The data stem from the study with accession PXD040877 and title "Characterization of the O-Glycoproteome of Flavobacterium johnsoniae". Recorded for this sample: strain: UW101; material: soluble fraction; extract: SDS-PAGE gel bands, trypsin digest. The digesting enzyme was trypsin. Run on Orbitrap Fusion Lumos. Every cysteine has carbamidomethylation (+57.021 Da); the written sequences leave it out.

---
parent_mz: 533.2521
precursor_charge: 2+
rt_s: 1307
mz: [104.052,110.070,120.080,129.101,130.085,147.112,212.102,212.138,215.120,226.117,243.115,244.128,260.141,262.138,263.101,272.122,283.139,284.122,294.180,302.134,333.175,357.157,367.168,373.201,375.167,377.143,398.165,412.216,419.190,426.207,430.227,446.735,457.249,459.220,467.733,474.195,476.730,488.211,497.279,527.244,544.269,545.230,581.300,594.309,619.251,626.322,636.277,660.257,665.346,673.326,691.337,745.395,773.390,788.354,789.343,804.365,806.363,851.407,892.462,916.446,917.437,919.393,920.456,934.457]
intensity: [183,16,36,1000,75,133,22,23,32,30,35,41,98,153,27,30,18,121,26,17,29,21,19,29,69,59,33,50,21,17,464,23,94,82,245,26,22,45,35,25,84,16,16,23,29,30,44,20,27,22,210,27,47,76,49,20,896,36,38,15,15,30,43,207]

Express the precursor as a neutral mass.
1064.490 Da. Working: subtract the proton mass 1.00728 from the m/z, then multiply by 2.

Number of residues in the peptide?
9 residues.

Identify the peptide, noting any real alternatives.
MKDFNPADK (99%)

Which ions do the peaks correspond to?
M immonium = 104.052 | F immonium = 120.080 | y1-H2O = 129.101 | y1-NH3 = 130.085 | y1 = 147.112 | int(NP) = 212.102 | b2-NH3 = 243.115 | y2-H2O = 244.128 | b2 = 260.141 | y2 = 262.138 | int(DF) = 263.101 | int(NPA) = 283.139 | int(PAD) = 284.122 | y3 = 333.175 | b3-H2O = 357.157 | b6^2 = 367.168 | b3 = 375.167 | int(DFN) = 377.143 | int(NPAD) = 398.165 | y4-H2O = 412.216 | y4 = 430.227 | y8-NH3^2 = 459.220 | y8^2 = 467.733 | int(DFNP) = 474.195 | y5-NH3 = 527.244 | y5 = 544.269 | b5-NH3 = 619.251 | b5 = 636.277 | y6-H2O = 673.326 | y6 = 691.337 | y7-H2O = 788.354 | y7-NH3 = 789.343 | b7 = 804.365 | y7 = 806.363 | y8-H2O = 916.446 | y8-NH3 = 917.437 | b8 = 919.393 | y8 = 934.457

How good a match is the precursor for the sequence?
Theoretical m/z 533.2553; mass error -6.0 ppm.

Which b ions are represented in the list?
b2, b3, b5, b6, b7 and b8.